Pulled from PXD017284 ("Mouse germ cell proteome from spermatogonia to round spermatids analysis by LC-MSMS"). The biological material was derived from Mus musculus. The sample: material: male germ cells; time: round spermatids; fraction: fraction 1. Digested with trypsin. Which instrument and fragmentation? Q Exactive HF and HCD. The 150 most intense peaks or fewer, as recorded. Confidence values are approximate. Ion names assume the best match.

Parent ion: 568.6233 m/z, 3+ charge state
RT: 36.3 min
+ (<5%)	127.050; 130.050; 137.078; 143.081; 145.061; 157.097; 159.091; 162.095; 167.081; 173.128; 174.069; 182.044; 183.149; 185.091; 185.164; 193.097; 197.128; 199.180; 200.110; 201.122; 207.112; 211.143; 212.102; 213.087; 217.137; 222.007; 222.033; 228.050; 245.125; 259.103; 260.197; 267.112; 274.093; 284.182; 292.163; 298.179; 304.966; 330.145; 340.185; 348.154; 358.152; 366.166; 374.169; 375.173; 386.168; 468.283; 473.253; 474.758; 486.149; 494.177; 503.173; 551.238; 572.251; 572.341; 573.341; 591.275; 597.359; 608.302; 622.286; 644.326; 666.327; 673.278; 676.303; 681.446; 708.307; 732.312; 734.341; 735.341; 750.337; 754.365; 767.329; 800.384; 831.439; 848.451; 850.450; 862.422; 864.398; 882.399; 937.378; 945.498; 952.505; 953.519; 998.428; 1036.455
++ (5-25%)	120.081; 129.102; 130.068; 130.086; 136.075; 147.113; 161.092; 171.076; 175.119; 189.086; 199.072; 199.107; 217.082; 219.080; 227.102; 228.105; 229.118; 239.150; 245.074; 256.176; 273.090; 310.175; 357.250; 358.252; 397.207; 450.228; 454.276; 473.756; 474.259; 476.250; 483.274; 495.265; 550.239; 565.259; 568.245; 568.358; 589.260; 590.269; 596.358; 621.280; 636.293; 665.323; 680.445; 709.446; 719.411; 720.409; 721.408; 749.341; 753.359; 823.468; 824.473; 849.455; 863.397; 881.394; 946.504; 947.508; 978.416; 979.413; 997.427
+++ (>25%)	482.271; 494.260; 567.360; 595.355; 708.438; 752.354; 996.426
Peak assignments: 120.081 = b2-NH3(2+), 127.050 = internal SG-H2O, 129.102 = y1-H2O, 130.086 = y1-NH3, 136.075 = imm(Y), 137.078 = imm(Y) iso1, 145.061 = internal SG, 147.113 = y1, 157.097 = internal PS-CO, 167.081 = internal PS-H2O, 185.091 = internal PS, 189.086 = internal ES-CO, 199.072 = internal ES-H2O, 199.107 = y3(2+), 201.122 = internal IN[Deamidated]-CO, 212.102 = internal NP, 217.082 = internal ES, 227.102 = internal PE, 228.105 = internal PE iso1, 229.118 = internal IN[Deamidated], 239.150 = b2-NH3, 245.074 = internal N[Deamidated]E, 256.176 = b2, 259.103 = internal SGN, 292.163 = y2-H2O, 298.179 = b5(2+), 310.175 = y2, 330.145 = internal PSY-H2O, 340.185 = internal PEI, 348.154 = internal PSY, 397.207 = y3, 454.276 = a4, 476.250 = y4-H2O, 482.271 = b4, 483.274 = b4 iso1, 494.260 = y4, 495.265 = y4 iso1, 567.360 = a5, 595.355 = b5, 596.358 = b5 iso1, 597.359 = b5 iso2, 608.302 = y5, 665.323 = y6, 666.327 = y6 iso1, 680.445 = a6, 681.446 = a6 iso1, 708.438 = b6, 709.446 = b6 iso1, 734.341 = y7-H2O, 735.341 = y7-H2O iso1, 752.354 = y7, 753.359 = y7 iso1, 754.365 = y7 iso2, 823.468 = b7, 824.473 = b7 iso1, 881.394 = y8, 882.399 = y8 iso1, 952.505 = b8, 978.416 = y9-H2O, 979.413 = y9-H2O iso1, 996.426 = y9, 997.427 = y9 iso1, 998.428 = y9 iso2
Peptide: VRPEIIN[Deamidated]ESGNPSYK, probability 0.99
PTMs: deamidation on N7
Formula: C74H118N20O26
Calculated monoisotopic mass: 1702.8526 Da
Precursor error: -2.7 ppm
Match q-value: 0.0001
Measured neutral mass: 1702.848 Da
Order taken from the database: V1-R2, P3-E4